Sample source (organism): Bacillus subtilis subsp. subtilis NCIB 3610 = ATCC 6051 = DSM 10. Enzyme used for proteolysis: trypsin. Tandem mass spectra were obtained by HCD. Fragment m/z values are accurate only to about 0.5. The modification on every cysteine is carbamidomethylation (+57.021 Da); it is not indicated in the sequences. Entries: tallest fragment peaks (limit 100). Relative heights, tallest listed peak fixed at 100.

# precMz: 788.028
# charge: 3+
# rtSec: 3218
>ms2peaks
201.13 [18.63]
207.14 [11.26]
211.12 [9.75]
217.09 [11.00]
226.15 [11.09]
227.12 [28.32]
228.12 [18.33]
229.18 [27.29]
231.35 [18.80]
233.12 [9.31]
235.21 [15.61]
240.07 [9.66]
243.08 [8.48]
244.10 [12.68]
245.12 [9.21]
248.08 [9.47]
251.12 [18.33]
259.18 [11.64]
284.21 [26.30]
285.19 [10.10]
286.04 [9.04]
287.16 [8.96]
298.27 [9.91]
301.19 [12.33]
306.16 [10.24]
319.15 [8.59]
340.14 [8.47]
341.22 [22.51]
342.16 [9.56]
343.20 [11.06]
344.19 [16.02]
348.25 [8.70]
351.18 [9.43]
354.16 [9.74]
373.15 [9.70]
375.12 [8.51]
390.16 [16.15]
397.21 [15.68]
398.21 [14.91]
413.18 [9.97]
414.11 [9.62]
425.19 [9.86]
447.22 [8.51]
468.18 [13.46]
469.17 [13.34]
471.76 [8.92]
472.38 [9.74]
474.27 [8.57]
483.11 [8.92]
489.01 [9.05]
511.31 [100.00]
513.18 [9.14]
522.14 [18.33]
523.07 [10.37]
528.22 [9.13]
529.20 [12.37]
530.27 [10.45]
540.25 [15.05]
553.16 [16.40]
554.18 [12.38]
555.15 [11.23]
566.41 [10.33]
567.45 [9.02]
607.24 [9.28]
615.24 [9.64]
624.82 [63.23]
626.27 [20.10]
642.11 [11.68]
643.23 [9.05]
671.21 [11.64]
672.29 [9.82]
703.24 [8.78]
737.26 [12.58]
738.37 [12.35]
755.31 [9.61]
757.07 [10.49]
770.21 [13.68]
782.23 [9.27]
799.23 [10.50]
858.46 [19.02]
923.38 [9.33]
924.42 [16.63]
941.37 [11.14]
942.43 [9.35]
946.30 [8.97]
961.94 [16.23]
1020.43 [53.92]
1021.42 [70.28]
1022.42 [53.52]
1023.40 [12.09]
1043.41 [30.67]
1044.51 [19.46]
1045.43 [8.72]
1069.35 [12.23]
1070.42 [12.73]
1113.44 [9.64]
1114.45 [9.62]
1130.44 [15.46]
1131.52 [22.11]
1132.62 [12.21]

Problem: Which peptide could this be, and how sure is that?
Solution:
1) HLFIDEAQDYSPFQMAYMR, probability 98%

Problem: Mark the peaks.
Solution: b2-H2O 233.12 | b2 251.12 | y2 306.16 | b4 511.31 | y4 540.25 | b5 626.27 | y5 671.21 | b6 755.31 | y6 799.23 | y7 946.30 | b17-H2O^2 or b17-NH3^2 1020.43 | y8 1043.41 | y8 M+1 1044.51 | b9 1069.35 | y9 1130.44

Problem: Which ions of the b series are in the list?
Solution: b2, b4, b5, b6 and b9.

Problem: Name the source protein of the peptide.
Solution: DNA helicase IV (helD, O32215), residues 542 to 560.